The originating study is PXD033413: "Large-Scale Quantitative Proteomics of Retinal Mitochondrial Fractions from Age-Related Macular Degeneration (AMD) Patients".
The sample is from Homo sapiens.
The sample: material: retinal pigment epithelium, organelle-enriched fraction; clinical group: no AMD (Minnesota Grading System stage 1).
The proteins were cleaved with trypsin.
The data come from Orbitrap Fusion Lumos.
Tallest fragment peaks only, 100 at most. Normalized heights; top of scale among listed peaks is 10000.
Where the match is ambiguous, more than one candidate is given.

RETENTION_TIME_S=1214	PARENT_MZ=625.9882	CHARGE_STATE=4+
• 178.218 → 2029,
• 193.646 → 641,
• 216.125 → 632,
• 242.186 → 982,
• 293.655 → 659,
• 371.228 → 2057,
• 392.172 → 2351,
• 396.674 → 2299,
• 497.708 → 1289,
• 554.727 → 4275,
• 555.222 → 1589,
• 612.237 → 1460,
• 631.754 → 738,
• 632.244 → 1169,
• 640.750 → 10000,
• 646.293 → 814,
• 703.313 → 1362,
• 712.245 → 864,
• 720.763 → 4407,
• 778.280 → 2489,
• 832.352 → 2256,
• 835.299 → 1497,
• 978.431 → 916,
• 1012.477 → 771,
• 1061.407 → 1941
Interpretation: KLEC(cam)N(deam)GENDC(cam)GDNSDERDC(cam)GR
Confidence: almost certain, 98%
Modified residues: carbamidomethylation on C4, deamidation on N5, carbamidomethylation on C10 and carbamidomethylation on C19
Calculated monoisotopic mass: 2499.9285 Da
Intensity explained: 84%
Cleavages seen: 13 of 20
Source protein: Complement component C6 (C6, P13671)
Location: 155-175
Taxon: Homo sapiens
Order taken from the database: K1-L2, C4-N5, S14-D15, E16-D18, C19-R21
Ions assigned:
* 242.186 = b2
* 371.228 = b3
* 392.172 = y3
* 396.674 = y6(2+)
* 497.708 = y8(2+)
* 554.727 = y9(2+)
* 612.237 = y10(2+)
* 632.244 = y11-NH3(2+)
* 640.750 = y11(2+)
* 646.293 = b5
* 703.313 = b6
* 712.245 = y12-NH3(2+)
* 720.763 = y12(2+)
* 778.280 = y13(2+)
* 832.352 = b7
* 835.299 = y14(2+)
* 1061.407 = b9